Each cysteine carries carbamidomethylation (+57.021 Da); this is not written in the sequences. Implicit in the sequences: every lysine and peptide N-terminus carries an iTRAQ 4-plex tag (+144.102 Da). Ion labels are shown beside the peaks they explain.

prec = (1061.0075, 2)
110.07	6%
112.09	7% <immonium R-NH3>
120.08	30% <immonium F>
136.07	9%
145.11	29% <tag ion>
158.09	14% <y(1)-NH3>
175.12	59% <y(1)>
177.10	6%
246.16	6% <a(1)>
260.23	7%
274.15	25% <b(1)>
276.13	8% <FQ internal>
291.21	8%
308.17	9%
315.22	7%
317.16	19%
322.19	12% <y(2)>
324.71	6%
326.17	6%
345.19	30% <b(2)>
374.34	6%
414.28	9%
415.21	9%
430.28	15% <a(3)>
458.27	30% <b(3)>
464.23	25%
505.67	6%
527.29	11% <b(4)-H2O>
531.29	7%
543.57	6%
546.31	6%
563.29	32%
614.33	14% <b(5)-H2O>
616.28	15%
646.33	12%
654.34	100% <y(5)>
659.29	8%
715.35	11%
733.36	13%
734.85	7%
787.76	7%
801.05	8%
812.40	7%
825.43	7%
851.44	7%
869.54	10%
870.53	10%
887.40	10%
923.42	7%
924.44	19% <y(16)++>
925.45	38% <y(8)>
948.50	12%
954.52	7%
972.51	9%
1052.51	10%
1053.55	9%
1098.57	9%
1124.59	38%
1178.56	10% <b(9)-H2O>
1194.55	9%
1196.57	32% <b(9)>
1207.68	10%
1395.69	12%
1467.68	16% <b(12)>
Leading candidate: EALSSWLQDGVDGFQFR, carrying a sodium ion in place of a proton (+21.982 Da) at an undetermined site
Confidence: possible, 40%
Runners-up: other (possible, 60%)

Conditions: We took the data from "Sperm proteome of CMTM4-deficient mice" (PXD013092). Origin (species): Mus musculus. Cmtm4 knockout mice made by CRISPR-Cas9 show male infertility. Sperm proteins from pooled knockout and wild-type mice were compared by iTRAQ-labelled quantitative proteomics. The sample: material: sperm; itraq mix: Cmtm4 knockout and wild type. Proteolysis: trypsin. Spectrometer: Q Exactive.